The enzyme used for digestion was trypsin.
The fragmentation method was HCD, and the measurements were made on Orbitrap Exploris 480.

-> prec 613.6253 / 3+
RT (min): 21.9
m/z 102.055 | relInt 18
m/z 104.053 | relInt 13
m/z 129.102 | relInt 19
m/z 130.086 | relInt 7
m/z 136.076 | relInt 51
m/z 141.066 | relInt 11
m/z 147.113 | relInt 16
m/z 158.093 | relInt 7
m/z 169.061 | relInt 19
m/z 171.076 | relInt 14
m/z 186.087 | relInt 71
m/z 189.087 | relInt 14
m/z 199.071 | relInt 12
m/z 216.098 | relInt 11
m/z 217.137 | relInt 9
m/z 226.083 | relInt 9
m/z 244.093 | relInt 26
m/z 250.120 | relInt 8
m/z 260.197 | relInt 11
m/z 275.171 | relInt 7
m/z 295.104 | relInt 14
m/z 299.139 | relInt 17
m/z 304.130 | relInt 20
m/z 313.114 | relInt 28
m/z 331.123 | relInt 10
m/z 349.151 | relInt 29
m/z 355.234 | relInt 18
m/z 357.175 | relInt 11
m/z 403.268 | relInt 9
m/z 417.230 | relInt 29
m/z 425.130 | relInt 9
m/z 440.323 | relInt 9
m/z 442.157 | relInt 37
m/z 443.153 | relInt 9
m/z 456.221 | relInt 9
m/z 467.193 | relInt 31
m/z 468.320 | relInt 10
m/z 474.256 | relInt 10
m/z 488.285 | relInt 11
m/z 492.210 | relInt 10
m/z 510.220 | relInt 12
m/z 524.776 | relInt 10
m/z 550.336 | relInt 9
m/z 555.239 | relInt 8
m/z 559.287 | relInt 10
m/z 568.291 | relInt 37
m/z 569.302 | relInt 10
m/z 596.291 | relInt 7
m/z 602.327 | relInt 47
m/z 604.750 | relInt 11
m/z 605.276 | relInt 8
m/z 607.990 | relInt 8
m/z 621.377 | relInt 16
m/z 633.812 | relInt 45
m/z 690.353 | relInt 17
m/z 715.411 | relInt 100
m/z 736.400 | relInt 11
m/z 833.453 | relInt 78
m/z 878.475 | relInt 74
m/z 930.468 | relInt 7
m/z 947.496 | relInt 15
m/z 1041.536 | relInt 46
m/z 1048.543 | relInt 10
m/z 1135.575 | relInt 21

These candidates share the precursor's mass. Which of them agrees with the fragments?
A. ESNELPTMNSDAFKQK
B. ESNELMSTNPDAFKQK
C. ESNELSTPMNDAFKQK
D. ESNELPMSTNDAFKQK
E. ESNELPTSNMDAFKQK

ESNELMSTNPDAFKQK, labeled B. Counting the matched b and y ions gives 9 for A, 17 for B, 9 for C, 9 for D and 9 for E.

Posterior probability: 0.99
Peak identities: 833.453: y7+ | 633.812: y11++ | 442.157: b4-H2O+ | 568.291: y10++ | 417.230: y7++ | 313.114: b3-H2O+ | 1135.575: y10+ | 129.102: y1-H2O+ | 102.055: a1+ | 690.353: y12++ | 147.113: y1+ | 621.377: y5+ | 947.496: y8+ | 189.087: a2+ | 104.053: imm(M) | 199.071: b2-H2O+ | 357.175: NEL internal | 736.400: y6+ | 524.776: y9++ | 1048.543: y9+ | 474.256: y8++ | 331.123: b3+ | 559.287: y10-H2O++ | 403.268: y3+ | 550.336: y4+ | 555.239: b5-H2O+ | 930.468: y8-NH3+ | 275.171: y2+ | 130.086: y1-NH3+
Probable second peptide in the scan: ANYYLNNNIK (2+), giving 186.087: b2+ | 260.197: y2+ | 349.151: b3+ | 488.285: y4+ | 602.327: y5+ | 715.411: y6+ | 878.475: y7+ | 1041.536: y8+